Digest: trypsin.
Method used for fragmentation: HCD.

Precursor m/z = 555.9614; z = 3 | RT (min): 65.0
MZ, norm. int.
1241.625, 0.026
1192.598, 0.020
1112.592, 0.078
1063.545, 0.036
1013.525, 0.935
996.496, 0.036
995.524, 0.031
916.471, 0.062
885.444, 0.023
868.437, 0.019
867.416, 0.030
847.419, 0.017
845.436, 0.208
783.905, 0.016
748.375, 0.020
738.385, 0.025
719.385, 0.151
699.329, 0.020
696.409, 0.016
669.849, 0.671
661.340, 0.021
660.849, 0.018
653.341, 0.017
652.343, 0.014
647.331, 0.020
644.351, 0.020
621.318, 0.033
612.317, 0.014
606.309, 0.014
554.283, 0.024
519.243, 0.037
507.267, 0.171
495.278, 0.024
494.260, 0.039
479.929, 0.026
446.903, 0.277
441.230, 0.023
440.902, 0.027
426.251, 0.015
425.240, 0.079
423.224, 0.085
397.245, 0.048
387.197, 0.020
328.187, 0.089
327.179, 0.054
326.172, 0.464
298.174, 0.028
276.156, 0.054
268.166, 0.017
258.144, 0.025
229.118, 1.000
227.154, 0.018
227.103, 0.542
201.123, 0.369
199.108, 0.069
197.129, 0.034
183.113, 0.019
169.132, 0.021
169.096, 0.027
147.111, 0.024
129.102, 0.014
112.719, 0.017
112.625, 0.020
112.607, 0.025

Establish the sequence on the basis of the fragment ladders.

The uncharged mass of the precursor at m/z 555.9614 (3+) is 1664.862 Da.

From a start of water plus a proton (19.018), the y ions read from the C-terminal end:
y1 147.111: +128.093 = K
y2 276.156: +129.045 = E
y4 519.243: +243.087 = possibly D + Q, or E + N, or G + W (order not shown)
y5 647.331: +128.088 = K
y6 748.375: +101.044 = T
y7 845.436: +97.061 = P
y8 916.471: +71.035 = A
y9 1013.525: +97.054 = P
y10 1112.592: +99.067 = V
y11 1241.625: +129.033 = E
The gap from the last y ion to the whole peptide (MH+) is 424.24, which corresponds to a gap, not read here

The b ladder begins at 1.007 (a proton) and is read from the N-terminus:
b2 229.118: +228.111 = possibly D + L/I, or E + V, or M + P (order not shown)
b3 328.187: +99.069 = V
b4 425.240: +97.053 = P
b5 554.283: +129.043 = E
b6 653.341: +99.058 = V

These steps get as far as {228.111}VPEVPAPTK{243.087}EK, leaving the gaps open.

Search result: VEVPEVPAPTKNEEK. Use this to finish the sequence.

228.111: VE, 228.111 by calculation
243.087: NE, 243.086 by calculation
Peptide mass: 1664.862 Da (calculated).

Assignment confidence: 0.99
Peak assignments: 129.102 -> y1-H2O, 147.111 -> y1, 169.096 -> int. PA, 169.132 -> int. VP-CO, 197.129 -> int. VP, 199.108 -> int. PT, 201.123 -> a2, 227.103 -> int. PE, 229.118 -> b2, 258.144 -> y2-H2O, 268.166 -> int. VPA, 276.156 -> y2, 326.172 -> int. EVP, 328.187 -> b3, 397.245 -> a4, 423.224 -> y7^2, 425.240 -> b4, 446.903 -> y12^3, 494.260 -> int. PEVPA, 507.267 -> y9^2, 519.243 -> y4, 554.283 -> b5, 612.317 -> y11-H2O^2, 621.318 -> y11^2, 647.331 -> y5, 653.341 -> b6, 660.849 -> y12-H2O^2, 661.340 -> y12-NH3^2, 669.849 -> y12^2, 699.329 -> int. PTKNEE, 719.385 -> y13^2, 748.375 -> y6, 783.905 -> y14^2, 845.436 -> y7, 916.471 -> y8, 995.524 -> y9-H2O, 996.496 -> y9-NH3, 1013.525 -> y9, 1112.592 -> y10, 1241.625 -> y11